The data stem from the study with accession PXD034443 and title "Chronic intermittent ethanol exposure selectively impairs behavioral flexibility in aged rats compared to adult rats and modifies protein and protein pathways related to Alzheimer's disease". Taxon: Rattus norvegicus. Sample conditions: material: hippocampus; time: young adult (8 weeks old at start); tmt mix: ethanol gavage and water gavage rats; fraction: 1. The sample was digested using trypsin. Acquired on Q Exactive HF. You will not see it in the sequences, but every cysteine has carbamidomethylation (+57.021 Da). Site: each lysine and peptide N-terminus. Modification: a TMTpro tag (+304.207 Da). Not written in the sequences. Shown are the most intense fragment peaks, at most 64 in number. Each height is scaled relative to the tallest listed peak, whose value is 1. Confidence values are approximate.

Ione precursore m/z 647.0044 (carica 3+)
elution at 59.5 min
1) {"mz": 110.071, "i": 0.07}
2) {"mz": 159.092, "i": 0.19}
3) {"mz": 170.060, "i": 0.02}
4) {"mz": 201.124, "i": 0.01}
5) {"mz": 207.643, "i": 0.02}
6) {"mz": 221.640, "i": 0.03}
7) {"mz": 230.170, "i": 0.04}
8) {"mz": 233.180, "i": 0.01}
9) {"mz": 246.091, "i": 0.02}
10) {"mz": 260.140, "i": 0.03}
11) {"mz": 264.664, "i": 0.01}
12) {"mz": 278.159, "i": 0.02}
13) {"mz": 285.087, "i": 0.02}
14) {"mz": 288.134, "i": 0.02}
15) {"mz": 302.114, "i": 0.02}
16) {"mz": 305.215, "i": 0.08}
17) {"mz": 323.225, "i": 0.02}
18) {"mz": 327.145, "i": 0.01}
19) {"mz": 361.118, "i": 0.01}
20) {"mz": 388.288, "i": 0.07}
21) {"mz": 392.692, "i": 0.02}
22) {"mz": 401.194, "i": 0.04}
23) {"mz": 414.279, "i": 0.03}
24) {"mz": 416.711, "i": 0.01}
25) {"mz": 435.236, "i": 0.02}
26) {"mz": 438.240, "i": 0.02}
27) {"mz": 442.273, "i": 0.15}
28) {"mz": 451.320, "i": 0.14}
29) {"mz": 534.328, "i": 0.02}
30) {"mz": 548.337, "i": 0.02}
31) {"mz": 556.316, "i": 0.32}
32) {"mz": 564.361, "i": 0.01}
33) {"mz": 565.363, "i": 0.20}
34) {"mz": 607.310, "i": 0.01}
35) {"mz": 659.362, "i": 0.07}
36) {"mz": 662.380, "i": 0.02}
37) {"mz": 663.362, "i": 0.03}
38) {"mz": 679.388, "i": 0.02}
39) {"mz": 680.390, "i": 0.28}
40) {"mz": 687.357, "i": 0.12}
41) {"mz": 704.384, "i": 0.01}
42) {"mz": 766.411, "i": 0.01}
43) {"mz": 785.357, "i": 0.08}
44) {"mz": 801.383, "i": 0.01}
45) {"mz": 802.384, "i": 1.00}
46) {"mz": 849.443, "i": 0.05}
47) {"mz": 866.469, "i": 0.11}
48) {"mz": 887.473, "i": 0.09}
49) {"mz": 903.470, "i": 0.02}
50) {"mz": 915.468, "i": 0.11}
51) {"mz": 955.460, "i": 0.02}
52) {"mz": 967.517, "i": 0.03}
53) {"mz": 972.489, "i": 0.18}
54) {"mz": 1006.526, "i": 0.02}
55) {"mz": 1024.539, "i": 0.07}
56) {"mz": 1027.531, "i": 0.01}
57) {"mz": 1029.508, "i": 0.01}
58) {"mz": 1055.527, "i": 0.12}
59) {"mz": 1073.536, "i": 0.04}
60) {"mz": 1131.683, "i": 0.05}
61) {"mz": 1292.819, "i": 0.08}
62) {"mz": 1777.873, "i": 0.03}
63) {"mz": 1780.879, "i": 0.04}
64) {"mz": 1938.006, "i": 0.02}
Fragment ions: 451.32: y1+ | 565.36: y2+ | 680.39: y3+ | 866.47: y4+ | 967.52: y5+ | 1024.54: y6+ | 442.27: b1+ | 221.64: b1++ | 556.32: b2+ | 687.36: b3+ | 802.38: b4+ | 915.47: b5+ | 972.49: b6+ | 1073.54: b7+ | 548.34: y2-NH3+ | 662.38: y3-H2O+ | 663.36: y3-NH3+ | 849.44: y4-NH3+ | 1006.53: y6-H2O+ | 785.36: b4-NH3+ | 392.69: b4-H2O++ | 955.46: b6-NH3+ | 1055.53: b7-H2O+ | 414.28: a1+ | 659.36: a3+ | 887.47: a5+ | 246.09: int NM | 260.14: int TW-CO | 288.13: int TW | 302.11: int WD | 361.12: int NMD | 110.07: imm. H | 159.09: imm. W | 305.22: tag ion
Proposed sequence: HNMDIGTWDNK
Certainty: 0.99
Elemental formula: C72[13C]14H133N19[15N]4O25S
Monoisotopic mass: 1937.9915 Da
Error: -0.1 ppm
Share of listed intensity explained: 84%